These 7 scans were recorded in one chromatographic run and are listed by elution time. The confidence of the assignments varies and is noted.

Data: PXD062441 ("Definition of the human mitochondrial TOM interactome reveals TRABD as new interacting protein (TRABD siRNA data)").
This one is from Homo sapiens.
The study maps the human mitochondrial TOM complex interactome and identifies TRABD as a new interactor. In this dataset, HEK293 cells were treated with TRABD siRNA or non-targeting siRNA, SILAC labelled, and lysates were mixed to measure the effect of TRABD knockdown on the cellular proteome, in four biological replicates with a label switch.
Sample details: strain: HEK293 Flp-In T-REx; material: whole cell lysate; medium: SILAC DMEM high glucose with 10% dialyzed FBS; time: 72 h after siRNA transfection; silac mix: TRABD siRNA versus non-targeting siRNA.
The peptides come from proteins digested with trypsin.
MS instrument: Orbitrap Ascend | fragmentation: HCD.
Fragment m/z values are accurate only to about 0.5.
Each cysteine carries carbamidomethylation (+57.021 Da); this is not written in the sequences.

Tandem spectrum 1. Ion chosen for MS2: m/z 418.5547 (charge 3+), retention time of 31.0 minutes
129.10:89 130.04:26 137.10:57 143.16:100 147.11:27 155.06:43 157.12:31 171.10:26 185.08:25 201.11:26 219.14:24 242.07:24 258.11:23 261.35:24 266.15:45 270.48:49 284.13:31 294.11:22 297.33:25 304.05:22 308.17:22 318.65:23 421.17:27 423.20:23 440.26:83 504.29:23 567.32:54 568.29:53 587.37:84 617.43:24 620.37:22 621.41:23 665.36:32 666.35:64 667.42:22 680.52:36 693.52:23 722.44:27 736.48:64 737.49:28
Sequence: CK[+8.0142]DGVVFGVEK[+8.0142]
Conf.: 0.99
Other candidates: n/a
Calculated monoisotopic mass: 1252.6457 Da
Source protein: Proteasome subunit alpha type-3 (PSMA3, P25788)
Precursor neutral mass: 1252.642 Da
Order taken from the database: C1-V6, G8-V9
Annotated peaks:
m/z 155.06: y1 +K[+8.0142]
m/z 284.13: y2 +E
m/z 440.26: y4 +GV
m/z 587.37: y5 +F
m/z 294.11: y5²⁺
m/z 137.10: y1-H2O
m/z 423.20: y4-NH3

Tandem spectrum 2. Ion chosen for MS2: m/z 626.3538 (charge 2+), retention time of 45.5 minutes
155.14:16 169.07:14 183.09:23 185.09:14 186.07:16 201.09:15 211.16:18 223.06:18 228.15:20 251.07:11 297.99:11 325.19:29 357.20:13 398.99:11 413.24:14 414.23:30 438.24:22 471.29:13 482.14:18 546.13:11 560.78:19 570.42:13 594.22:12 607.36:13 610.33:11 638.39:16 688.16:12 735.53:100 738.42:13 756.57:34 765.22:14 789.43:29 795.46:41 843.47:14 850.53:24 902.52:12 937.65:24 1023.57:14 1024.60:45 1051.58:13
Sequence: LNSSDPSLIGLK[+8.0142]
Conf.: 0.99
Other candidates: n/a
Calculated monoisotopic mass: 1250.6962 Da
Source protein: Probable ATP-dependent RNA helicase DDX20 (DDX20, Q9UHI6)
Precursor neutral mass: 1250.693 Da
Order taken from the database: L1-N2, S7-L8, G10-L11
Annotated peaks:
m/z 155.14: y1 +K[+8.0142]
m/z 325.19: y3 +GL
m/z 438.24: y4 +I
m/z 638.39: y6 +SL
m/z 735.53: y7 +P
m/z 850.53: y8 +D
m/z 937.65: y9 +S
m/z 1024.60: y10 +S
m/z 228.15: b2 +LN
m/z 211.16: b2-NH3

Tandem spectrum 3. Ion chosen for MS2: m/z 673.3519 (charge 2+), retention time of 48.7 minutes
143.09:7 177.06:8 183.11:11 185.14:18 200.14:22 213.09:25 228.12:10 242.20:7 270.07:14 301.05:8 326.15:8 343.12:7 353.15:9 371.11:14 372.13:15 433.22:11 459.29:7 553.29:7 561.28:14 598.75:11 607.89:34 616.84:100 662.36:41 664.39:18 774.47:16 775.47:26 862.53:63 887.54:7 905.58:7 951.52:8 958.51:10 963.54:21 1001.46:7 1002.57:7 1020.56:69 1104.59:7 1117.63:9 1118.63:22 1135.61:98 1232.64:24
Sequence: LPDGTSLTQTFR[+10.0083]
Conf.: 0.99
Other candidates: n/a
Calculated monoisotopic mass: 1344.6913 Da
Source protein: UBX domain-containing protein 1 (UBXN1, Q04323)
Precursor neutral mass: 1344.689 Da
Order taken from the database: T10-F11
Annotated peaks:
m/z 185.14: y1 +R[+10.0083]
m/z 433.22: y3 +TF
m/z 561.28: y4 +Q
m/z 662.36: y5 +T
m/z 775.47: y6 +L
m/z 862.53: y7 +S
m/z 963.54: y8 +T
m/z 1020.56: y9 +G
m/z 1135.61: y10 +D
m/z 1232.64: y11 +P
m/z 616.84: y11²⁺
m/z 326.15: b3 +LPD
m/z 1002.57: y9-H2O
m/z 1117.63: y10-H2O
m/z 1118.63: y10-NH3
m/z 607.89: y11-H2O²⁺
m/z 553.29: b6-H2O
m/z 183.11: a2
m/z 664.39: prec-H2O²⁺

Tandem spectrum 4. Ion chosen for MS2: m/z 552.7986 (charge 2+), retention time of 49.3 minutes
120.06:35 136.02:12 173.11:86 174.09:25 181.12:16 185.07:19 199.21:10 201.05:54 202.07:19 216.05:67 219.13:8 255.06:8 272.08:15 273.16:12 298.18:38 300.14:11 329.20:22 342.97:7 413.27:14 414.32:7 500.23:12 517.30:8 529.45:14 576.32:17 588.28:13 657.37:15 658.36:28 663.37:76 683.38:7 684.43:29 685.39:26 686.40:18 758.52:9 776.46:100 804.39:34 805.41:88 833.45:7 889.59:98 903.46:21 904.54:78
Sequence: SQLLSYIDR[+10.0083]
Conf.: 0.99
Other candidates: n/a
Calculated monoisotopic mass: 1103.5850 Da
Source protein: DNA replication licensing factor MCM7 (MCM7, P33993)
Precursor neutral mass: 1103.583 Da
Order taken from the database: S1-Q2
Annotated peaks:
m/z 185.07: y1 +R[+10.0083]
m/z 300.14: y2 +D
m/z 413.27: y3 +I
m/z 576.32: y4 +Y
m/z 663.37: y5 +S
m/z 776.46: y6 +L
m/z 889.59: y7 +L
m/z 216.05: b2 +SQ
m/z 329.20: b3 +L
m/z 529.45: b5 +LS
m/z 805.41: b7 +YI
m/z 758.52: y6-H2O
m/z 199.21: b2-NH3
m/z 903.46: b8-NH3
m/z 136.02: imm(Y)

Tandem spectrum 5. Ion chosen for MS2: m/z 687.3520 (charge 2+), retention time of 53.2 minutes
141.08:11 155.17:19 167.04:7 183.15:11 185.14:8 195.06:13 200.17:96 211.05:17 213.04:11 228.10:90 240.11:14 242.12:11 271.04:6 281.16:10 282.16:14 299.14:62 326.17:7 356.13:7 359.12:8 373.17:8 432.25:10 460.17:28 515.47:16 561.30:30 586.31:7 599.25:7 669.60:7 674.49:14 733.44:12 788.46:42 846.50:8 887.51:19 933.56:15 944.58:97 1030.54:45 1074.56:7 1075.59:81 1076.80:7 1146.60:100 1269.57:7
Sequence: NLAMGVNLTSMSK[+8.0142]
Conf.: 0.99
Other candidates: n/a
Calculated monoisotopic mass: 1372.6934 Da
Source protein: Proliferating cell nuclear antigen (PCNA, P12004)
Precursor neutral mass: 1372.689 Da
Order taken from the database: N1-L2
Annotated peaks:
m/z 155.17: y1 +K[+8.0142]
m/z 242.12: y2 +S
m/z 373.17: y3 +M
m/z 460.17: y4 +S
m/z 561.30: y5 +T
m/z 674.49: y6 +L
m/z 788.46: y7 +N
m/z 887.51: y8 +V
m/z 944.58: y9 +G
m/z 1075.59: y10 +M
m/z 1146.60: y11 +A
m/z 228.10: b2 +NL
m/z 299.14: b3 +A
m/z 586.31: b6 +MGV
m/z 356.13: y3-NH3
m/z 211.05: b2-NH3
m/z 281.16: b3-H2O
m/z 282.16: b3-NH3
m/z 200.17: a2

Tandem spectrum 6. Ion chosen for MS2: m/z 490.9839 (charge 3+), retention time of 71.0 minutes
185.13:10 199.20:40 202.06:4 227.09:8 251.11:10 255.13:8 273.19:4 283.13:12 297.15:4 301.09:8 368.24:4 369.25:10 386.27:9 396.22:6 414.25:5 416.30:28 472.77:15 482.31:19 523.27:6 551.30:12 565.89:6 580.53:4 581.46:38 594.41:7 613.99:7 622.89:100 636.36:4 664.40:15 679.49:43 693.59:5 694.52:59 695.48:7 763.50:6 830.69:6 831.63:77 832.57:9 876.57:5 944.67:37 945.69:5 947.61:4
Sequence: ILGGSVLHLVLALR[+10.0083]
Conf.: 0.99
Other candidates: n/a
Calculated monoisotopic mass: 1469.9321 Da
Source protein: Ubiquitin-like protein NEDD8 (NEDD8, Q15843)
Precursor neutral mass: 1469.930 Da
Order taken from the database: S5-V6, A12-L13
Annotated peaks:
m/z 185.13: y1 +R[+10.0083]
m/z 369.25: y3 +AL
m/z 482.31: y4 +L
m/z 581.46: y5 +V
m/z 694.52: y6 +L
m/z 831.63: y7 +H
m/z 416.30: y7²⁺
m/z 944.67: y8 +L
m/z 472.77: y8²⁺
m/z 565.89: y10²⁺ +SV
m/z 594.41: y11²⁺ +G
m/z 622.89: y12²⁺ +G
m/z 679.49: y13²⁺ +L
m/z 227.09: b2 +IL
m/z 613.99: y12-H2O²⁺
m/z 199.20: a2
m/z 695.48: y6 13C
m/z 832.57: y7 13C
m/z 945.69: y8 13C

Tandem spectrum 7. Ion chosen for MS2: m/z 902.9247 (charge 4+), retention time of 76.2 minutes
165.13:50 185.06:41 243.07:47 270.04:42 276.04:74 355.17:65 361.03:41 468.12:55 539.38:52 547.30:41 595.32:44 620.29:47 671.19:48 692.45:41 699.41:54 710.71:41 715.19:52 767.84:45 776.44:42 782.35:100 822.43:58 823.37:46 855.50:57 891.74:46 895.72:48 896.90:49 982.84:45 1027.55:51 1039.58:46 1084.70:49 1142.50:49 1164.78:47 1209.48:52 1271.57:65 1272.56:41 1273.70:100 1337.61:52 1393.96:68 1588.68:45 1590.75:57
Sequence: no confident match
Precursor neutral mass: 3607.670 Da